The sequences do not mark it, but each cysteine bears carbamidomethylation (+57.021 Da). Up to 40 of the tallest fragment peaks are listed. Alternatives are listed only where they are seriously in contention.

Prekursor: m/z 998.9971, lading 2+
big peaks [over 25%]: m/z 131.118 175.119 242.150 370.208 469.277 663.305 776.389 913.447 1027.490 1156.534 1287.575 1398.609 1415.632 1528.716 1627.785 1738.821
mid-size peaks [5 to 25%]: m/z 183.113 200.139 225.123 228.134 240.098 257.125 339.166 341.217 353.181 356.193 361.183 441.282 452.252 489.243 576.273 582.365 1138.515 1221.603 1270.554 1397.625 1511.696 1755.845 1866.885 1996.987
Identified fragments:
* 175.119 = y1
* 200.139 = int QV-CO
* 225.123 = b2-NH3
* 228.134 = int QV
* 242.150 = b2
* 257.125 = int QQ
* 341.217 = int QVL
* 353.181 = b3-NH3
* 356.193 = int QQV
* 361.183 = y3
* 370.208 = b3
* 441.282 = a4
* 452.252 = b4-NH3
* 469.277 = b4
* 489.243 = y4
* 576.273 = y5
* 582.365 = b5
* 663.305 = y6
* 776.389 = y7
* 913.447 = y8
* 1027.490 = y9
* 1138.515 = y10-H2O
* 1156.534 = y10
* 1221.603 = b10
* 1270.554 = y11-NH3
* 1287.575 = y11
* 1397.625 = y12-H2O
* 1398.609 = y12-NH3
* 1415.632 = y12
* 1511.696 = y13-NH3
* 1528.716 = y13
* 1627.785 = y14
* 1738.821 = y15-NH3
* 1755.845 = y15
* 1866.885 = y16-NH3
* 1996.987 = parent
Peptide: LQQVLQMENHISSQADR
Certainty: 99%
PTMs: none | Formula: C82H137N27O29S | Precursor error: +0.0 ppm | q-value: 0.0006 | Observed mass: 1995.980 Da

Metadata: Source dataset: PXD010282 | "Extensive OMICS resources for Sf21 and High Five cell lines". Species listed for the study: Spodoptera frugiperda and Trichoplusia ni. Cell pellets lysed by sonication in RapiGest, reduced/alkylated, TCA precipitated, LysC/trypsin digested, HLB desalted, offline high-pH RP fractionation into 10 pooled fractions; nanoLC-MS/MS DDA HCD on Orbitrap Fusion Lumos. Recorded for this sample: strain: Sf21; material: cells; extract: tryptic peptides, high pH reversed-phase prefractionated; method: MaxQuant Andromeda peak list, HCD FTMS. Digestion was done with trypsin. The software merged each recognised isotope cluster into one peak at charge 1.